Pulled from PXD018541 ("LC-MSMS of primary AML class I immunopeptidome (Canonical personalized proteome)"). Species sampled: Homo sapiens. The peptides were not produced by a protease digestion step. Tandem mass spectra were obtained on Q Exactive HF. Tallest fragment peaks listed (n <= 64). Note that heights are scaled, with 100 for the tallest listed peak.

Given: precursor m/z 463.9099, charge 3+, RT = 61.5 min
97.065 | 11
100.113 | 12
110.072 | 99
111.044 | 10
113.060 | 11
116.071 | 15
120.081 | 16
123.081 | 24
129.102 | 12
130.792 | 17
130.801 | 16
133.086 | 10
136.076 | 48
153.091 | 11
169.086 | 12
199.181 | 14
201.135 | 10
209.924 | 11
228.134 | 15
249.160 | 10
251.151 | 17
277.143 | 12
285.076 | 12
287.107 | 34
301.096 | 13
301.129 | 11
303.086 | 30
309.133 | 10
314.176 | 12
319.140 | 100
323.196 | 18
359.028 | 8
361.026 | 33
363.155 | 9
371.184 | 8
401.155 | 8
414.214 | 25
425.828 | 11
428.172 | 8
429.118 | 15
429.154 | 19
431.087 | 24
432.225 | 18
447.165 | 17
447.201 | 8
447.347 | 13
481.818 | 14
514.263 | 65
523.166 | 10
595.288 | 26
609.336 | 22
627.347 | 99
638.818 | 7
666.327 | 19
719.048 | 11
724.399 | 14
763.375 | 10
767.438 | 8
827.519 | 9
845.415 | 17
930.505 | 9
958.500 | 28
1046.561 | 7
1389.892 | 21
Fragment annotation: 110.072 -> imm(H) | 136.076 -> imm(Y) | 199.181 -> a(2) | 251.151 -> internal LH | 301.129 -> y(2)-H2O | 314.176 -> b(5)++ | 319.140 -> y(2) | 414.214 -> y(3)-H2O | 432.225 -> y(3) | 514.263 -> internal LRED | 595.288 -> y(4) | 609.336 -> b(5)-H2O | 627.347 -> b(5) | 638.818 -> y(10)++ | 666.327 -> y(5) | 724.399 -> b(6) | 763.375 -> y(6) | 930.505 -> a(8) | 958.500 -> b(8)
Proposed peptide: ILREDPAYLHY
Est. probability: 99%
Modifications: none
Error: -0.7 ppm
Matched intensity: 51%
Bond coverage: 6 of 10
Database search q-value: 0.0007
Species: Homo sapiens
Neutral mass: 1388.708 Da